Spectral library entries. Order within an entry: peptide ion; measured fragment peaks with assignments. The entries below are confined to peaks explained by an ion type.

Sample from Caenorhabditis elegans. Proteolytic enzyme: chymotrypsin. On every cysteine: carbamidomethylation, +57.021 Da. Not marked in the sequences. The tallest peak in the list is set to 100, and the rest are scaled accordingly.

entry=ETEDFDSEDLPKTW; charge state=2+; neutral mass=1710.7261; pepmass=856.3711
m/z	Height	assignment
203.103	14	a2
205.097	9	y1
213.087	25	b2-H2O
226.155	100	internal-PK
227.066	5	internal-ED-H2O
231.098	9	b2
235.108	11	internal-DF-CO
245.077	20	internal-ED
263.103	9	internal-DF
306.146	30	y2
314.099	5	internal-DSE-H2O
327.203	23	internal-PKT
332.109	12	internal-DSE
342.130	12	b3-H2O
346.126	6	internal-TED
378.131	8	internal-DFD
434.241	11	y3
447.137	7	internal-DSED
457.158	29	b4-H2O
513.283	17	y4-H2O
531.294	66	y4
644.376	4	y5
975.478	7	y8
1237.570	5	y10
Confidence: 99%

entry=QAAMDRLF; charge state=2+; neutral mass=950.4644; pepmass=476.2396
m/z	Height	assignment
101.071	6	a1
104.053	8	immonium M
120.081	16	immonium F
166.086	15	y1
172.108	16	a2
182.092	30	b2-H2O
200.103	7	b2
253.129	8	b3-H2O
337.158	8	b6++
384.170	6	b4-H2O
403.176	9	internal-MDR
435.272	34	y3
474.213	17	internal-AMDR
499.197	6	b5-H2O
550.299	86	y4
655.298	11	b6-H2O
656.283	18	b6-NH3
681.340	68	y5
752.377	100	y6
786.393	23	b7
823.414	29	y7
Confidence: 99%